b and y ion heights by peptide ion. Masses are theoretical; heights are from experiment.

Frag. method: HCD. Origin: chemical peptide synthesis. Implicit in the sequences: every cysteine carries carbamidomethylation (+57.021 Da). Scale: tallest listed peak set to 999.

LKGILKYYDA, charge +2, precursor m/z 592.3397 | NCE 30
> 205.0819 <230> y2
> 242.1863 <819> b2
> 299.2078 <130> b3
> 368.1452 <70> y3
> 408.7707 <20> b7^2
> 412.2918 <310> b4
> 490.3024 <60> b8^2
> 525.3759 <80> b5
> 531.2086 <70> y4
> 535.7977 <769> y9^2
> 547.8159 <200> b9^2
> 653.4709 <70> b6
> 659.3035 <330> y5
> 772.3876 <350> y6
> 816.5342 <70> b7
> 885.4716 <80> y7
> 942.4931 <999> y8
> 979.5975 <70> b8
> 1070.5880 <60> y9

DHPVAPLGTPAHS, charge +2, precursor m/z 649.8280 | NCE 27
> 106.0499 <31> y1
> 243.1088 <102> y2
> 253.0931 <999> b2
> 350.1459 <41> b3
> 390.2060 <10> y8^2
> 411.1987 <184> y4
> 425.7245 <20> y9^2
> 449.2143 <102> b4
> 512.2463 <20> y5
> 520.2514 <184> b5
> 523.7851 <194> y11^2
> 569.2678 <41> y6
> 592.3146 <61> y12^2
> 597.3067 <102> b12^2
> 617.3042 <10> b6
> 682.3519 <10> y7
> 779.4046 <296> y8
> 787.4097 <10> b8
> 850.4418 <133> y9
> 888.4574 <41> b9
> 949.5101 <41> y10
> 1046.5629 <560> y11
> 1056.5472 <61> b11

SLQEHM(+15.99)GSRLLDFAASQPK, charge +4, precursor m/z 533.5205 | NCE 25
> 147.1128 <127> y1
> 201.1234 <324> b2
> 244.1656 <253> y2
> 265.6503 <127> y5^2
> 301.1689 <84> y6^2
> 329.1819 <28> b3
> 372.2242 <42> y3
> 459.2562 <352> y4
> 461.8943 <98> b12^3
> 512.9328 <28> y14^3
> 530.2933 <999> y5
> 558.6191 <70> y15^3
> 578.2824 <56> b10^2
> 601.3304 <239> y6
> 601.6333 <211> y16^3
> 644.3195 <859> y17^3
> 682.0142 <98> y18^3
> 692.3379 <985> b12^2
> 695.3779 <98> y13^2
> 748.3988 <42> y7
> 765.8721 <816> b13^2
> 768.8956 <56> y14^2
> 801.3907 <295> b14^2
> 837.4250 <98> y15^2

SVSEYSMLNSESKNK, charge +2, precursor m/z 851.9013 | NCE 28
> 147.1128 <50> y1
> 187.1077 <280> b2
> 261.1557 <160> y2
> 274.1397 <120> b3
> 389.2507 <40> y3
> 403.1823 <160> b4
> 476.2827 <160> y4
> 566.2457 <50> b5
> 569.2820 <30> y10^2
> 605.3253 <50> y5
> 650.8137 <210> y11^2
> 653.2777 <40> b6
> 692.3574 <150> y6
> 715.3350 <140> y12^2
> 758.8510 <999> y13^2
> 784.3182 <30> b7
> 806.4003 <330> y7
> 808.3853 <70> y14^2
> 897.4022 <30> b8
> 919.4843 <320> y8
> 1011.4452 <10> b9
> 1050.5248 <250> y9
> 1098.4772 <20> b10
> 1137.5569 <609> y10
> 1227.5198 <10> b11
> 1300.6201 <360> y11
> 1429.6627 <90> y12
> 1516.6948 <240> y13

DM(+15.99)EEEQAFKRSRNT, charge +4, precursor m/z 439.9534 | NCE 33
> 120.0655 <100> y1
> 263.0696 <150> b2
> 303.5069 <20> y7^3
> 317.1750 <30> y5^2
> 327.1859 <60> y8^3
> 369.8721 <30> y9^3
> 381.2225 <190> y6^2
> 392.1122 <90> b3
> 412.8863 <40> y10^3
> 454.7567 <669> y7^2
> 455.9005 <50> y11^3
> 477.2416 <40> y4
> 490.2752 <999> y8^2
> 498.9147 <40> y12^3
> 521.1548 <60> b4
> 554.3045 <370> y9^2
> 618.8258 <260> y10^2
> 650.1974 <20> b5
> 683.3471 <90> y11^2

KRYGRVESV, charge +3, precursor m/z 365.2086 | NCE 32
> 118.0863 <400> y1
> 205.1183 <140> y2
> 285.2033 <40> b2
> 331.1983 <400> b5^2
> 380.7325 <140> b6^2
> 445.2538 <999> b7^2
> 483.2618 <70> y8^2
> 488.7698 <270> b8^2
> 505.2881 <60> b4